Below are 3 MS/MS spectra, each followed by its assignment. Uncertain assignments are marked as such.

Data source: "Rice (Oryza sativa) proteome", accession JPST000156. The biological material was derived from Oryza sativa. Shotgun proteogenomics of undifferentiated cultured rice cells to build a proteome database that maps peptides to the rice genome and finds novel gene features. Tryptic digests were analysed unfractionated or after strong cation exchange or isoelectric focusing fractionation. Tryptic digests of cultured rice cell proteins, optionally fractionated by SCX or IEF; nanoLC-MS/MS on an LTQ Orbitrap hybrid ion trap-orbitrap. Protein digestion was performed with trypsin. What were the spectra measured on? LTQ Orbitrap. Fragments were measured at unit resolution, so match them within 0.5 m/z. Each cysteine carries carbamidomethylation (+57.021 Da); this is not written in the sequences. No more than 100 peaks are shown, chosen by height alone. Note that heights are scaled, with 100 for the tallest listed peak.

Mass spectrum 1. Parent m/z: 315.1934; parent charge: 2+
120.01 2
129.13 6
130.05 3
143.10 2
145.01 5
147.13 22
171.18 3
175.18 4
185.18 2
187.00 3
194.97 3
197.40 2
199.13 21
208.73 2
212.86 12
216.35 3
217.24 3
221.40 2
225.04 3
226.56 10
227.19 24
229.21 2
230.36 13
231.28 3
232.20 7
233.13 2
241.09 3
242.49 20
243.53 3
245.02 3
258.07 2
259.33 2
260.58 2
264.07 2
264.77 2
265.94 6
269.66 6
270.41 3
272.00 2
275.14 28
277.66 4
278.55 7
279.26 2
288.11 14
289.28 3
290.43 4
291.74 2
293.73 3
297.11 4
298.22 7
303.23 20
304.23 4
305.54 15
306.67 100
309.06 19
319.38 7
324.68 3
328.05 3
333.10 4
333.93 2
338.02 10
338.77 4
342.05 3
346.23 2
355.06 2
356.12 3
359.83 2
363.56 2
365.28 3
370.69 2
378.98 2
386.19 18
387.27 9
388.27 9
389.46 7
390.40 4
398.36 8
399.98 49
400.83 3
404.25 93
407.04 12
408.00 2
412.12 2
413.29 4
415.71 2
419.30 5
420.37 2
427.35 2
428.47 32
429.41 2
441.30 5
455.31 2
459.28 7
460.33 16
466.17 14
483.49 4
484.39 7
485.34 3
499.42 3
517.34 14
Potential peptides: unknown

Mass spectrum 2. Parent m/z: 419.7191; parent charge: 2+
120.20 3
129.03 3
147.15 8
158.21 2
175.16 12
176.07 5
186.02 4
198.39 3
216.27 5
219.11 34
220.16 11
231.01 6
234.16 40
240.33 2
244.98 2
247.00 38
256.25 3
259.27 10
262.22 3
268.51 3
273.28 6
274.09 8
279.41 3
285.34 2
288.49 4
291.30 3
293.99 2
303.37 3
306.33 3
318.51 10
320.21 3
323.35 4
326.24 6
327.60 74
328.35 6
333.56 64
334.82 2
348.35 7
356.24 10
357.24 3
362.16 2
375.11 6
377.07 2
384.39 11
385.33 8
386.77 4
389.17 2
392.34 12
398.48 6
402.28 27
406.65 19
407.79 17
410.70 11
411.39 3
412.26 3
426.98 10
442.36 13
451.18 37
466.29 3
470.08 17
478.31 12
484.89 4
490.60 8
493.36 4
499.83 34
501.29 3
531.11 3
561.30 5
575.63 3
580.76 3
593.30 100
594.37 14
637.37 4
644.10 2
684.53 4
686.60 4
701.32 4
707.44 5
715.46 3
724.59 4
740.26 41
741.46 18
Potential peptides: none found

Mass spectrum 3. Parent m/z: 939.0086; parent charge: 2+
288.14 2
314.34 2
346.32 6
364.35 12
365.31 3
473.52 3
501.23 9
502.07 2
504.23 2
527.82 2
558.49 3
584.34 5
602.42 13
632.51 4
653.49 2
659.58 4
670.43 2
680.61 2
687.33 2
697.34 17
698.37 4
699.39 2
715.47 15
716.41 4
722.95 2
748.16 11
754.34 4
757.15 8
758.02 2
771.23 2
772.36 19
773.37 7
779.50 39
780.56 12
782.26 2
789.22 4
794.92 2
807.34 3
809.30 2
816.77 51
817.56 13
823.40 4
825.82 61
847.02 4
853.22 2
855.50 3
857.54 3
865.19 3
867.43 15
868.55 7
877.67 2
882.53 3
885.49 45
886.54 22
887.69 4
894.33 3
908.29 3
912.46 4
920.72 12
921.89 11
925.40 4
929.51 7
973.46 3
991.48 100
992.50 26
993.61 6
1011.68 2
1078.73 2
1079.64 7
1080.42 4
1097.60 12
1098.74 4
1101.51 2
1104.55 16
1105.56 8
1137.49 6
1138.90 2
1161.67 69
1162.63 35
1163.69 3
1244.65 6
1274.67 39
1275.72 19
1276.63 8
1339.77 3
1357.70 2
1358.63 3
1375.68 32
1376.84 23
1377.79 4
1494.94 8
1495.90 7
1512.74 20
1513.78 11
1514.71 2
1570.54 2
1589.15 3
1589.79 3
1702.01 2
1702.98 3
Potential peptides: no confident match